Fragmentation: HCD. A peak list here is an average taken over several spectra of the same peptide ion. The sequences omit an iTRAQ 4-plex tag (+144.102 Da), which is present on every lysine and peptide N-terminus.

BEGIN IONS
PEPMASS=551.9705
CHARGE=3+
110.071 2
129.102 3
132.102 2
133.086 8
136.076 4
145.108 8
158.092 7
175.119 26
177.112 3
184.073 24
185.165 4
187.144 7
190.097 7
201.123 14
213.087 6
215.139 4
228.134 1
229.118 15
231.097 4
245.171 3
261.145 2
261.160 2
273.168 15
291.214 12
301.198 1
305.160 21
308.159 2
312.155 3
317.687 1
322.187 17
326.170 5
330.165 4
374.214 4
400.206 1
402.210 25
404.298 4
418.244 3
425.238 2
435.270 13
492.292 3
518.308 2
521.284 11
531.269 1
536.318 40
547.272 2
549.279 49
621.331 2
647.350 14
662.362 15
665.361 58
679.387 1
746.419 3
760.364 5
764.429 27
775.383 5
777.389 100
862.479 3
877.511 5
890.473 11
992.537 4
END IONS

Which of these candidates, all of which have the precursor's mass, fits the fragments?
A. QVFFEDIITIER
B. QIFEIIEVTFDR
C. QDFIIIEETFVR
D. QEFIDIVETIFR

D (QEFIDIVETIFR).

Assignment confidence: 99%
Peak labels: [(175.119, "y1"), (322.187, "y2"), (435.270, "y3"), (536.318, "y4"), (665.361, "y5"), (764.429, "y6"), (877.511, "y7"), (992.537, "y8"), (273.168, "b1"), (402.210, "b2"), (549.279, "b3"), (662.362, "b4"), (777.389, "b5"), (890.473, "b6"), (158.092, "y1-NH3"), (305.160, "y2-NH3"), (418.244, "y3-NH3"), (518.308, "y4-H2O"), (647.350, "y5-H2O"), (746.419, "y6-H2O"), (531.269, "b3-H2O"), (760.364, "b5-NH3"), (245.171, "a1"), (374.214, "a2"), (521.284, "a3"), (862.479, "a6"), (187.144, "int. TI-CO"), (201.123, "int. ID-CO"), (213.087, "int. ET-H2O"), (215.139, "int. TI"), (229.118, "int. ID"), (231.097, "int. ET"), (261.160, "int. FI"), (312.155, "int. VET-H2O"), (330.165, "int. VET"), (145.108, "intact tag")]